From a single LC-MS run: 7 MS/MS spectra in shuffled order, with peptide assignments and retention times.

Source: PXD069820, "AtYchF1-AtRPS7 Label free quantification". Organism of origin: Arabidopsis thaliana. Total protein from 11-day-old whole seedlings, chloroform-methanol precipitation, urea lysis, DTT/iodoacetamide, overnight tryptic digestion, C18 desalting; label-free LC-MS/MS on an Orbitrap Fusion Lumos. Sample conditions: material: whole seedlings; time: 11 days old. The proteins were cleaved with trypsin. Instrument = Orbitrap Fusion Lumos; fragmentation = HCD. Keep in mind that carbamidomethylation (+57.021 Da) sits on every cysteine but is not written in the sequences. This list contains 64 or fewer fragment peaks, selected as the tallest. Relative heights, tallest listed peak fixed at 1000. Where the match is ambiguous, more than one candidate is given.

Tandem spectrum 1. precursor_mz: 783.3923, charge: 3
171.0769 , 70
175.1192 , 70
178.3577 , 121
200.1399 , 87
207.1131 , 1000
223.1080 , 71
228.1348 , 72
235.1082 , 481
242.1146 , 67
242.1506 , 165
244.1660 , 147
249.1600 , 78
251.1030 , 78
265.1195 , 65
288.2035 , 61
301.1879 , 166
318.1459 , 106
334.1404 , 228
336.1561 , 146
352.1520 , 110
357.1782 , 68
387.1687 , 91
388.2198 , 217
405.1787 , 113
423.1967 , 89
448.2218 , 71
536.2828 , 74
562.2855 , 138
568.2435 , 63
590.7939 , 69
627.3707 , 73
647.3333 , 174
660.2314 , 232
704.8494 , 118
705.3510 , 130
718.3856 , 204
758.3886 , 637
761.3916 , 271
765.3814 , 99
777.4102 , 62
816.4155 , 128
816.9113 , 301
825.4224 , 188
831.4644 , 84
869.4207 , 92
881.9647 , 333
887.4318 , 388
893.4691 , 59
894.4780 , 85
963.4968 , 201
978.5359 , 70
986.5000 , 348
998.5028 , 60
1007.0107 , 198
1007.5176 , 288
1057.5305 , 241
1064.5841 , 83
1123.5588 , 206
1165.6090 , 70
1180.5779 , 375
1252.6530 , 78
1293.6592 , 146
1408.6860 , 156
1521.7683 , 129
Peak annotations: a2 = 207.11 | SY-CO internal = 223.11 | b2 = 235.11 | SGP internal = 242.11 | y5-H2O++ = 242.15 | y2 = 244.17 | SY internal = 251.10 | YT internal = 265.12 | y3 = 301.19 | b3-H2O = 318.15 | YTS-H2O internal = 334.14 | b3 = 336.16 | YTS internal = 352.15 | QLD internal = 357.18 | y4 = 388.22 | b4-H2O = 405.18 | DLGH internal = 423.20 | y10++ = 562.29 | b5-H2O = 568.24 | y11++ = 590.79 | y12++ = 647.33 | y13++ = 704.85 | y13++ isotope = 705.35 | y7 = 758.39 | y14++ = 761.39 | y15-H2O++ = 816.42 | y15-NH3++ = 816.91 | y15++ = 825.42 | y8-H2O = 869.42 | y16++ = 881.96 | y8 = 887.43 | y17++ = 963.50 | y9 = 986.50 | y18-NH3++ = 998.50 | y18++ = 1007.01 | y18++ isotope = 1007.52 | y19++ = 1057.53 | y10 = 1123.56 | y11 = 1180.58 | y12 = 1293.66 | y13 = 1408.69 | y14 = 1521.77
Possible sequences: {"AYTSYLQLDLGHVEPCISGPK": "near certain"}
tR = 53.1 min

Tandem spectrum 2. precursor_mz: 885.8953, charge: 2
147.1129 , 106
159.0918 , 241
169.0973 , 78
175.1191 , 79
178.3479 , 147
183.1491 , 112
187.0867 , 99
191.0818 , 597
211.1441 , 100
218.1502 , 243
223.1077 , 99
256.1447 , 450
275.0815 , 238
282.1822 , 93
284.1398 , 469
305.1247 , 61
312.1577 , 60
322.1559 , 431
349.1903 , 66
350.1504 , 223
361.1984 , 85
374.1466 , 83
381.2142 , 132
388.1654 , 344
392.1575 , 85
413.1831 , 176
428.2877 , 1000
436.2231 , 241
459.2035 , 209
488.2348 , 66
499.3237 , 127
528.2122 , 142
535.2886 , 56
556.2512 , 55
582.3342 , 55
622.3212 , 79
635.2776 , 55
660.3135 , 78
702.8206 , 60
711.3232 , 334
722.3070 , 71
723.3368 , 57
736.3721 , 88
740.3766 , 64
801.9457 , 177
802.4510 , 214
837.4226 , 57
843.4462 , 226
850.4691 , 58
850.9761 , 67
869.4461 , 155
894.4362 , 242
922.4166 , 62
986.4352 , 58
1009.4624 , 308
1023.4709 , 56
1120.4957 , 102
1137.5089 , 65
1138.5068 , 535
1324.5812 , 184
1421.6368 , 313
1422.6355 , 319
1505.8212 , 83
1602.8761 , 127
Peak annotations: y1 = 147.11 | immonium W = 159.09 | y2 = 218.15 | a2 = 322.16 | y3 = 349.19 | b2 = 350.15 | PWE internal = 413.18 | y4 = 436.22 | PWED internal = 528.21 | y5 = 535.29 | y6 = 622.32 | y13++ = 711.32 | y7 = 736.37 | y8 = 837.42 | y9 = 894.44 | y10 = 1009.46 | y11-H2O = 1120.50 | y11 = 1138.51 | y12 = 1324.58 | y13 = 1421.64 | y13 isotope = 1422.64
Possible sequences: {"YWPWEDGTNSVSMAK": "near certain"}
tR = 50.9 min

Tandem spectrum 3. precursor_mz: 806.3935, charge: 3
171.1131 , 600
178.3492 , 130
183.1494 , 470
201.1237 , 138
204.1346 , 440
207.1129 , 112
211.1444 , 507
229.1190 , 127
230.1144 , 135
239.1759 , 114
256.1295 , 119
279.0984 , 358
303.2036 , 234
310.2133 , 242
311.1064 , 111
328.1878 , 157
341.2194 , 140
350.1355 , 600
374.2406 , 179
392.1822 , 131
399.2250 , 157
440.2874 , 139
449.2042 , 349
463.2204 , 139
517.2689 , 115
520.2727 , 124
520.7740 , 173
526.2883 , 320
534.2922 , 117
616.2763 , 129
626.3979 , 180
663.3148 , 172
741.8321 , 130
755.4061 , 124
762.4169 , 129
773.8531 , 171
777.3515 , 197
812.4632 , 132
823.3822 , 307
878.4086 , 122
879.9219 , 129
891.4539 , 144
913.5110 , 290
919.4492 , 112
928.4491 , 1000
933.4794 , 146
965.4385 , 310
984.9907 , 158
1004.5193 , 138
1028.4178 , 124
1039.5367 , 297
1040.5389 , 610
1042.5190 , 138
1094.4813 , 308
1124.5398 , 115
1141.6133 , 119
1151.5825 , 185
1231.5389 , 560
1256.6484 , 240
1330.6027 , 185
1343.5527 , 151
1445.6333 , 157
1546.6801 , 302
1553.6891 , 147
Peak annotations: b2 = 171.11 | LP-CO internal = 183.15 | VT internal = 201.12 | y2 = 204.13 | LP internal = 211.14 | DL internal = 229.12 | YD internal = 279.10 | y3 = 303.20 | PIV internal = 310.21 | AYD internal = 350.14 | y4 = 374.24 | YDL internal = 392.18 | b4 = 449.20 | AYDL internal = 463.22 | PIVTD internal = 526.29 | y11++ = 616.28 | y6 = 663.31 | y14++ = 773.85 | y15++ = 823.38 | y8 = 878.41 | y16++ = 879.92 | y17-H2O++ = 919.45 | y17++ = 928.45 | y9 = 965.44 | y18++ = 984.99 | y10 = 1094.48 | y11 = 1231.54 | y12 = 1330.60 | y13 = 1445.63 | y14 = 1546.68
Possible sequences: {"VAYDLPIVTDVHESSQCEAVGK": "near certain"}
Probably co-isolated: TPGVDDITGEPLIQR (2+, m/z 805.92): b3 = 256.13 | y5 = 626.40 | y7 = 812.46 | y8 = 913.51 | y11 = 1256.65
tR = 43.3 min

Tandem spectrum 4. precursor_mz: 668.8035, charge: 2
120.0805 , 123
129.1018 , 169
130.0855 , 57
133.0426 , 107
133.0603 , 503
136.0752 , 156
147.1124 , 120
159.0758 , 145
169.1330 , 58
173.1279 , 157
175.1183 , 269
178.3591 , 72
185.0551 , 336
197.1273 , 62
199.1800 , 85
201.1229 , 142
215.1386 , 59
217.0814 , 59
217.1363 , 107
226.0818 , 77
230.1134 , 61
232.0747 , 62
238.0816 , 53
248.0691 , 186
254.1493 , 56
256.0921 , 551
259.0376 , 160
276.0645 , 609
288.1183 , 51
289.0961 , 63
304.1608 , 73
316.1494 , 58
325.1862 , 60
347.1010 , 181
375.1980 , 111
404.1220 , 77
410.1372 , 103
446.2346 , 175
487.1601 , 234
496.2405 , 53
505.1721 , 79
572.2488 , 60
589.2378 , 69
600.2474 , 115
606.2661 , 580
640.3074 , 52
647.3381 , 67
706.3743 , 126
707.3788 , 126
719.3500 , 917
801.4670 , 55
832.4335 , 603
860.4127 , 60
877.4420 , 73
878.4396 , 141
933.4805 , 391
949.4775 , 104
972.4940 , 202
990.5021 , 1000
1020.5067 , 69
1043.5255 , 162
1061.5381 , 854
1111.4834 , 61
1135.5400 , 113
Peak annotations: immonium C(cam) = 133.04 | GT internal = 159.08 | y1 = 175.12 | TI-H2O internal = 197.13 | TI internal = 215.14 | AGT internal = 230.11 | CA internal = 232.07 | a2 = 248.07 | b2 = 276.06 | CAG internal = 289.10 | y2 = 304.16 | b3 = 347.10 | y3 = 375.20 | b4 = 404.12 | y4 = 446.23 | b5-H2O = 487.16 | b5 = 505.17 | y5-NH3 = 589.24 | b6-H2O = 600.25 | y5 = 606.27 | y6 = 719.35 | y7 = 832.43 | y8 = 933.48 | y9-H2O = 972.49 | y9 = 990.50 | y10-H2O = 1043.53 | y10 = 1061.54
Possible sequences: {"DCAGTILCAAER": "near certain"}
Probably co-isolated: VTDAAGNPLDFSK (2+, m/z 667.83): y1 = 147.11 | b2 = 201.12 | b3 = 316.15 | y4 = 496.24 | y6 = 706.37 | y8 = 877.44
tR = 33.0 min

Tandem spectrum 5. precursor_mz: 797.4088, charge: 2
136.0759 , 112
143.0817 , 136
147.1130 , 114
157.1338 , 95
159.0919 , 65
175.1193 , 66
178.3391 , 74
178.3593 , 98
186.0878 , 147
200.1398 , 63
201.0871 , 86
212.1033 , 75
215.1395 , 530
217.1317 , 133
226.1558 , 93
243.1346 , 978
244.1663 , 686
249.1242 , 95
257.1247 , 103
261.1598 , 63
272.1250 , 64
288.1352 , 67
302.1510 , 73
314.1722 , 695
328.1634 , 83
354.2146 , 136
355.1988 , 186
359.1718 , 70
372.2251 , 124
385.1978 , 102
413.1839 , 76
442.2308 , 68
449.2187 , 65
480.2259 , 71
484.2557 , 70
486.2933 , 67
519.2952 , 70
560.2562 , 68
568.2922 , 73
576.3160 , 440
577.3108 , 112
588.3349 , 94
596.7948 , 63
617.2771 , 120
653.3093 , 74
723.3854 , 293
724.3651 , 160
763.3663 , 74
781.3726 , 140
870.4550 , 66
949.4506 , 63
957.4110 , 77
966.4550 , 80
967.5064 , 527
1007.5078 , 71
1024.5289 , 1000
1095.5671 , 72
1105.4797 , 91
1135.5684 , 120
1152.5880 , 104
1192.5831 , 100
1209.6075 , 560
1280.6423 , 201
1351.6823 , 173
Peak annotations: AA internal = 143.08 | y1 = 147.11 | GQ internal = 186.09 | EA internal = 201.09 | a2 = 215.14 | y2-H2O = 226.16 | b2 = 243.13 | y2 = 244.17 | AGQ internal = 257.12 | EAA internal = 272.13 | GPF internal = 302.15 | b3 = 314.17 | AAGQ internal = 328.16 | y3-H2O = 354.21 | y3-NH3 = 355.20 | y3 = 372.23 | b5 = 442.23 | GPFF internal = 449.22 | FGFQ internal = 480.23 | y8++ = 484.26 | y4 = 519.30 | y5 = 576.32 | y11-NH3++ = 596.79 | y6 = 723.39 | b8 = 724.37 | y7 = 870.46 | y8 = 967.51 | y9-NH3 = 1007.51 | y9 = 1024.53 | y10-NH3 = 1135.57 | y10 = 1152.59 | y11-NH3 = 1192.58 | y11 = 1209.61 | y12 = 1280.64 | y13 = 1351.68
Possible sequences: {"LEAAGQGPFFGFQPK": "near certain"}
tR = 49.5 min

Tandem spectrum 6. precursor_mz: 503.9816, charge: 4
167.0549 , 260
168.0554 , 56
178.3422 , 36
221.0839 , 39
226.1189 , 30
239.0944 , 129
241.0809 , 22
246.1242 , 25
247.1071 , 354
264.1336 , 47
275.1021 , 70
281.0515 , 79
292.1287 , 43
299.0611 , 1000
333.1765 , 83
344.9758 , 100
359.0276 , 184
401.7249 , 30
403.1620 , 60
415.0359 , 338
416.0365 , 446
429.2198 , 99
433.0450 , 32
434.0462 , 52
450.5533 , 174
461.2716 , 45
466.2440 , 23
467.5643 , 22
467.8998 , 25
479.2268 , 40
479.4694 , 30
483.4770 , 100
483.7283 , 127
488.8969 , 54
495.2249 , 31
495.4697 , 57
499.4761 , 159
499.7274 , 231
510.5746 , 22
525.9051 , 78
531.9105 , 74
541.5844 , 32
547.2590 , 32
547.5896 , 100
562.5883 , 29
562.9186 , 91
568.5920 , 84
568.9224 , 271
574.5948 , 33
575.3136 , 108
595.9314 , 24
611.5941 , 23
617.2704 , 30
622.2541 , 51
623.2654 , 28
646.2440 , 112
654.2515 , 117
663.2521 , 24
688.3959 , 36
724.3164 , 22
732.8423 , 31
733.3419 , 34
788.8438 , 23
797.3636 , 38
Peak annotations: a2 = 264.13 | b2-NH3 = 275.10 | b2 = 292.13 | y3 = 333.18 | y7++ = 401.72 | b3-NH3 = 403.16 | y11+++ = 450.55 | y4 = 461.27 | y8++ = 466.24 | y12+++ = 488.90 | parent-H2O++++ = 499.48 | parent-NH3++++ = 499.73 | y13+++ = 531.91 | y14+++ = 574.59 | y5 = 575.31 | b5-H2O = 646.24 | b10-H2O++ = 654.25 | b10++ = 663.25 | y6 = 688.40 | y12-NH3++ = 724.32 | y12++ = 732.84 | y12++ isotope = 733.34 | y13-NH3++ = 788.84 | y13++ = 797.36
Possible sequences: {"QYQEDM(ox)RDENLNKGEK": "near certain"}
tR = 13.6 min

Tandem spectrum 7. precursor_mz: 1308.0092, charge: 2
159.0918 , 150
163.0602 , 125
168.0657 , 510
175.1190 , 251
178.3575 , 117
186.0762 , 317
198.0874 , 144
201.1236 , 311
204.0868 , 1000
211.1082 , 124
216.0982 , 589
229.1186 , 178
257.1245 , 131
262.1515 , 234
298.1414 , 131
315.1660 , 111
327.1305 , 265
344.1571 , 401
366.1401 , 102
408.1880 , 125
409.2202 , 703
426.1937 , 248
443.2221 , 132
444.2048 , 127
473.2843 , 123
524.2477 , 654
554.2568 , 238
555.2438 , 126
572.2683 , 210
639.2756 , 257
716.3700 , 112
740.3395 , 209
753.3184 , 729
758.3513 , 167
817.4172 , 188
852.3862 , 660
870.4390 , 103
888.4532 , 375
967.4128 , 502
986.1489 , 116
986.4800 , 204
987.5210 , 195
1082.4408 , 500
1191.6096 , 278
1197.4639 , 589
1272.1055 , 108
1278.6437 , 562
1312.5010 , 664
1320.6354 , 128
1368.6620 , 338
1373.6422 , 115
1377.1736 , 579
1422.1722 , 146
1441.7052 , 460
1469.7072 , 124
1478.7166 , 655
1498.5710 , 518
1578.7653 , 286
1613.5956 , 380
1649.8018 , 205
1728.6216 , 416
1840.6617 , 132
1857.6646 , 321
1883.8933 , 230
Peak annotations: immonium W = 159.09 | y1 = 175.12 | SQ-H2O internal = 198.09 | a2 = 201.12 | b2-H2O = 211.11 | SQ internal = 216.10 | b2 = 229.12 | QQ internal = 257.12 | y2 = 262.15 | b3-H2O = 298.14 | VSQ internal = 315.17 | SQQ internal = 344.16 | y3 = 409.22 | b4-H2O = 426.19 | VSQQ internal = 443.22 | b4 = 444.20 | y4 = 524.25 | b5-H2O = 554.26 | b5-NH3 = 555.24 | b5 = 572.27 | y5 = 639.28 | b6-H2O = 740.34 | y6 = 753.32 | b6 = 758.35 | y7 = 852.39 | y8 = 967.41 | y9 = 1082.44 | y10 = 1197.46 | y11 = 1312.50 | y12 = 1498.57 | y13 = 1613.60 | y14 = 1728.62 | y15-NH3 = 1840.66 | y15 = 1857.66
Possible sequences: {"EVSQQWEDDWDDDDVNDDFSR": "near certain"}
tR = 50.3 min